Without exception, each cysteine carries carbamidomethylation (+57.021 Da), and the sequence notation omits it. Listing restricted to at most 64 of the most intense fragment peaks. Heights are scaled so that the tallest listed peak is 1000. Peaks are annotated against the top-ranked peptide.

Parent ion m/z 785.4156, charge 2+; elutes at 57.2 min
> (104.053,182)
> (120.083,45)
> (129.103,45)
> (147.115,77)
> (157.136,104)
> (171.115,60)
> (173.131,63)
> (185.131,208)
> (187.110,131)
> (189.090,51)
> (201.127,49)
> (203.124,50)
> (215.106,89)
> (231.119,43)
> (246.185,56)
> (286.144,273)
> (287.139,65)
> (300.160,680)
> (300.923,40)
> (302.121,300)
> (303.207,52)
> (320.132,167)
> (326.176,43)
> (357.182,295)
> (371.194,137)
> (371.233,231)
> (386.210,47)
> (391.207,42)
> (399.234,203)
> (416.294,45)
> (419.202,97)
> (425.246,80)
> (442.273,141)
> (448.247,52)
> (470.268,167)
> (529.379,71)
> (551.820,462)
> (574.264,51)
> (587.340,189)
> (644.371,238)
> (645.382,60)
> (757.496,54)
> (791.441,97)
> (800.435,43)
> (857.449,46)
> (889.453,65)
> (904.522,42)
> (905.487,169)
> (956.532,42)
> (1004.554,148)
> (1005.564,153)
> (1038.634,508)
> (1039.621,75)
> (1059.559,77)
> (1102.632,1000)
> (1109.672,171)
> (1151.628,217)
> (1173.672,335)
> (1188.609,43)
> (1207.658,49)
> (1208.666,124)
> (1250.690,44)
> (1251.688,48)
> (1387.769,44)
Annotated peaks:
302.12	b3-H2O
644.37	y6
1151.63	y10
104.05	imm M
905.49	y8
320.13	b3
1005.56	y9 iso1
1004.55	y9
419.20	b4
791.44	y7
147.12	y1
246.19	y2
448.25	y4
189.09	b2
1251.69	y11 iso1
129.10	y1-H2O
120.08	imm F
1250.69	y11
391.21	a4
ID: STMVFVNFPVSDVK
Probability correct: 0.99
Other candidates: none found
Modifications: none; Calculated monoisotopic mass: 1568.7909 Da; Precursor error: +16.4 ppm; Matched intensity: 25%; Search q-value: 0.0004

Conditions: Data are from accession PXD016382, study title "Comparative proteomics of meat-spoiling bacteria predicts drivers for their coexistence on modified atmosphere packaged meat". Experimental condition: material: bacterial cells; medium: meat simulation medium; time: exponential growth phase. Digestion was done with trypsin. Fragmentation was carried out by HCD, with Q Exactive HF-X as the instrument.